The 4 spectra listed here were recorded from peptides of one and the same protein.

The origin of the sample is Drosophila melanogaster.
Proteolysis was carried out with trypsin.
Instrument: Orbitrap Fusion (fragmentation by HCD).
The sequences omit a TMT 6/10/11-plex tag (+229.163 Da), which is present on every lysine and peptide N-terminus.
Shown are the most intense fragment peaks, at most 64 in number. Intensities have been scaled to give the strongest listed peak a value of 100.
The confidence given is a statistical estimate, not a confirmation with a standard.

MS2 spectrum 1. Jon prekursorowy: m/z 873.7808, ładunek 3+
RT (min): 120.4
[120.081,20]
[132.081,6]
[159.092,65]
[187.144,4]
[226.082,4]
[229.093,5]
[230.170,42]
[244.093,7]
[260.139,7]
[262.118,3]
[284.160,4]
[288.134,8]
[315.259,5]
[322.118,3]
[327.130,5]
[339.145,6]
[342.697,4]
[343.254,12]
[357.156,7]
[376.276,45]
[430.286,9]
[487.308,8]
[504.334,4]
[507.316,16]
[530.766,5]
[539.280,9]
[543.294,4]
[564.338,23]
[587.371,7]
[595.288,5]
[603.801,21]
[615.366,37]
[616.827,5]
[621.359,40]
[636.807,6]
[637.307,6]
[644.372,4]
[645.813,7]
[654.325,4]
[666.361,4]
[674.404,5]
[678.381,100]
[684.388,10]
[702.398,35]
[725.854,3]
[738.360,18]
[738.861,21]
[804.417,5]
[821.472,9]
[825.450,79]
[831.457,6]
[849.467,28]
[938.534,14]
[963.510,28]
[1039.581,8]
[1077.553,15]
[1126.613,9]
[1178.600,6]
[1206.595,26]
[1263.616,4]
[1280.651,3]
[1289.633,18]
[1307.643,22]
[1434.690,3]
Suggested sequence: LSGQSFNNETWSTLFGGGMK (99%)
Peak identities: 376.276 -> y(1), 507.316 -> y(2), 564.338 -> y(3), 621.359 -> y(4), 678.381 -> y(5), 825.450 -> y(6), 938.534 -> y(7), 1039.581 -> y(8), 1126.613 -> y(9), 343.254 -> b(1), 430.286 -> b(2), 487.308 -> b(3), 615.366 -> b(4), 702.398 -> b(5), 849.467 -> b(6), 963.510 -> b(7), 1077.553 -> b(8), 1206.595 -> b(9), 1307.643 -> b(10), 684.388 -> b(5)-H2O, 831.457 -> b(6)-H2O, 1289.633 -> b(10)-H2O, 315.259 -> a(1), 587.371 -> a(4), 674.404 -> a(5), 821.472 -> a(6), 1178.600 -> a(9), 226.082 -> int(NE-H2O), 229.093 -> int(NN), 244.093 -> int(NE), 260.139 -> int(TW-CO), 262.118 -> int(FN), 288.134 -> int(TW), 120.081 -> F immonium, 159.092 -> W immonium, 230.170 -> whole tag

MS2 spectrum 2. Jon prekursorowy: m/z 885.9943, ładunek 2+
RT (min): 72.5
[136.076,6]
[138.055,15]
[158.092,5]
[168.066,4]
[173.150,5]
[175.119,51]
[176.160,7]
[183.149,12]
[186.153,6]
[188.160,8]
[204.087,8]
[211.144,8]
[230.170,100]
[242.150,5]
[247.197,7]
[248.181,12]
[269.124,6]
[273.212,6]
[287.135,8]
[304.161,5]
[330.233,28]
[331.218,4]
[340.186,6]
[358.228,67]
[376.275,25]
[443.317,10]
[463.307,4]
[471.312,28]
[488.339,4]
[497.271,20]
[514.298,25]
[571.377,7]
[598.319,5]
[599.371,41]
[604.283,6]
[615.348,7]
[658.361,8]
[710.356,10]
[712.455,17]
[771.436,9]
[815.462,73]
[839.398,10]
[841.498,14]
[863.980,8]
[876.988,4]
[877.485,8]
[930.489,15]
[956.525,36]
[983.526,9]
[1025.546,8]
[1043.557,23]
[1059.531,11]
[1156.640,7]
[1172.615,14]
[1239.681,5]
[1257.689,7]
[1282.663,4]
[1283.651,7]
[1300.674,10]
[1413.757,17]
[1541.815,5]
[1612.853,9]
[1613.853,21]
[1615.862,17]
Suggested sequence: QLQLEDSITPIER (99%)
Peak identities: 175.119 -> y(1), 304.161 -> y(2), 514.298 -> y(4), 615.348 -> y(5), 815.462 -> y(7), 930.489 -> y(8), 1059.531 -> y(9), 1172.615 -> y(10), 1300.674 -> y(11), 1413.757 -> y(12), 358.228 -> b(1), 471.312 -> b(2), 599.371 -> b(3), 712.455 -> b(4), 841.498 -> b(5), 956.525 -> b(6), 1043.557 -> b(7), 1156.640 -> b(8), 1257.689 -> b(9), 158.092 -> y(1)-NH3, 287.135 -> y(2)-NH3, 497.271 -> y(4)-NH3, 598.319 -> y(5)-NH3, 1282.663 -> y(11)-H2O, 1283.651 -> y(11)-NH3, 1025.546 -> b(7)-H2O, 1239.681 -> b(9)-H2O, 330.233 -> a(1), 443.317 -> a(2), 571.377 -> a(3), 876.988 -> p-H2O 2+, 877.485 -> p-NH3 2+, 183.149 -> int(PI-CO), 211.144 -> int(PI), 242.150 -> int(LQ), 340.186 -> int(PIE), 230.170 -> whole tag

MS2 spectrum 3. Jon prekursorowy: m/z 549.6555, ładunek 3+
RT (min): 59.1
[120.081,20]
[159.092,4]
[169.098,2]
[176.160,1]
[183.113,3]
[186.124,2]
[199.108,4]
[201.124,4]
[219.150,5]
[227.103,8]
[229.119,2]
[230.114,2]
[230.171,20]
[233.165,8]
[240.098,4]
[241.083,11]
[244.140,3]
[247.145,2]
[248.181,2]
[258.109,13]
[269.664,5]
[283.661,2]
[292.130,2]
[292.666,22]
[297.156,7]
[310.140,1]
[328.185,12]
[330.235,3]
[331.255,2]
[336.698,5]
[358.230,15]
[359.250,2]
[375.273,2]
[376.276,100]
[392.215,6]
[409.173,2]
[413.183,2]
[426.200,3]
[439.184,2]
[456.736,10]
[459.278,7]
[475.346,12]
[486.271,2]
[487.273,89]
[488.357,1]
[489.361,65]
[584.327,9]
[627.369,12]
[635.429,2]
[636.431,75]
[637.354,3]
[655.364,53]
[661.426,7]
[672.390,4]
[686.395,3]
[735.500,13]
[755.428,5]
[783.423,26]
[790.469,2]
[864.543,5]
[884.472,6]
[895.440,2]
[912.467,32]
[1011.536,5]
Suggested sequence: QEPAQEVFIK (99%)
Peak identities: 376.276 -> y(1), 489.361 -> y(2), 636.431 -> y(3), 735.500 -> y(4), 864.543 -> y(5), 358.230 -> b(1), 487.273 -> b(2), 584.327 -> b(3), 655.364 -> b(4), 783.423 -> b(5), 912.467 -> b(6), 1011.536 -> b(7), 359.250 -> y(1)-NH3, 637.354 -> b(4)-H2O, 895.440 -> b(6)-NH3, 330.235 -> a(1), 459.278 -> a(2), 627.369 -> a(4), 755.428 -> a(5), 884.472 -> a(6), 169.098 -> int(PA), 199.108 -> int(EP-CO), 201.124 -> int(EV-CO), 219.150 -> int(VF-CO), 227.103 -> int(EP), 229.119 -> int(EV), 230.114 -> int(QE-CO), 240.098 -> int(QE-H2O), 247.145 -> int(VF), 258.109 -> int(QE), 297.156 -> int(PAQ), 426.200 -> int(EPAQ), 120.081 -> F immonium, 230.171 -> whole tag

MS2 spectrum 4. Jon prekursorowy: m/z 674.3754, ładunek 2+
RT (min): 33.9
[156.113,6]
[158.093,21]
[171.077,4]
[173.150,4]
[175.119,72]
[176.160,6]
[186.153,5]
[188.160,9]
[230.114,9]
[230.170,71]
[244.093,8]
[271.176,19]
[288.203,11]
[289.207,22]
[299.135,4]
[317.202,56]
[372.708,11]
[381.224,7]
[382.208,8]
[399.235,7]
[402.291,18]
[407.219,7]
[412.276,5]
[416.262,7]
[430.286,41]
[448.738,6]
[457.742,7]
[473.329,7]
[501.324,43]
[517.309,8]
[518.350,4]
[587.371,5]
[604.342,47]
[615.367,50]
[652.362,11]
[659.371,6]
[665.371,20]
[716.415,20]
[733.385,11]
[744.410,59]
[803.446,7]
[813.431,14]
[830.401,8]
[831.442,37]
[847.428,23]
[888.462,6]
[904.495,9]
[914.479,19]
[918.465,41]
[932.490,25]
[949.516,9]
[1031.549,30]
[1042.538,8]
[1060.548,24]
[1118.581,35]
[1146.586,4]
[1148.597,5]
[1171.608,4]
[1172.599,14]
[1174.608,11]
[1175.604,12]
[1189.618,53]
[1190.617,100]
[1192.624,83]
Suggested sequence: SLANESTQLR (99%)
Peak identities: 175.119 -> y(1), 288.203 -> y(2), 416.262 -> y(3), 517.309 -> y(4), 604.342 -> y(5), 733.385 -> y(6), 847.428 -> y(7), 918.465 -> y(8), 1031.549 -> y(9), 317.202 -> b(1), 430.286 -> b(2), 501.324 -> b(3), 615.367 -> b(4), 744.410 -> b(5), 831.442 -> b(6), 932.490 -> b(7), 1060.548 -> b(8), 158.093 -> y(1)-NH3, 271.176 -> y(2)-NH3, 399.235 -> y(3)-NH3, 830.401 -> y(7)-NH3, 412.276 -> b(2)-H2O, 813.431 -> b(6)-H2O, 914.479 -> b(7)-H2O, 1042.538 -> b(8)-H2O, 289.207 -> a(1), 402.291 -> a(2), 473.329 -> a(3), 587.371 -> a(4), 716.415 -> a(5), 803.446 -> a(6), 904.495 -> a(7), 665.371 -> p-H2O 2+, 230.114 -> int(TQ), 244.093 -> int(NE), 230.170 -> whole tag

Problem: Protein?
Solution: Uncharacterized protein DmX (Rbcn-3A, Q24593).